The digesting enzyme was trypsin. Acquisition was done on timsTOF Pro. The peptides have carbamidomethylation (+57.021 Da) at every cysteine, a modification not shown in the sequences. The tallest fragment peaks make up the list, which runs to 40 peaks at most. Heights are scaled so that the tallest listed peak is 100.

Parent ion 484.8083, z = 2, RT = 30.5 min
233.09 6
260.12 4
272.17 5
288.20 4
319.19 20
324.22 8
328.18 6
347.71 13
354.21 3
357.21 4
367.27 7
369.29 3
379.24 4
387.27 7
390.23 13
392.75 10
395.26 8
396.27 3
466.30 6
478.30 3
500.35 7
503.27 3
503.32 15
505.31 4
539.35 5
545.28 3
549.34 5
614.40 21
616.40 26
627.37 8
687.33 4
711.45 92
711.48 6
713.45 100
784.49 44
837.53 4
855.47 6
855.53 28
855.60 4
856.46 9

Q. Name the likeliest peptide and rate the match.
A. IAAPLIATAK (confidence 99%)

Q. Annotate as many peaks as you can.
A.
  713.45 y7
  784.49 y8
  855.53 y9
  616.40 y6
  319.19 y3
  503.32 y5
  390.23 y4
  392.75 y8^2
  466.30 b5
  837.53 y9-H2O

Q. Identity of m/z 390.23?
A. m/z 390.23: y4, the last 4 residues (ATAK), charge 1+.

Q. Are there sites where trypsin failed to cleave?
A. No missed cleavages.

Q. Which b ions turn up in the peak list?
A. b5.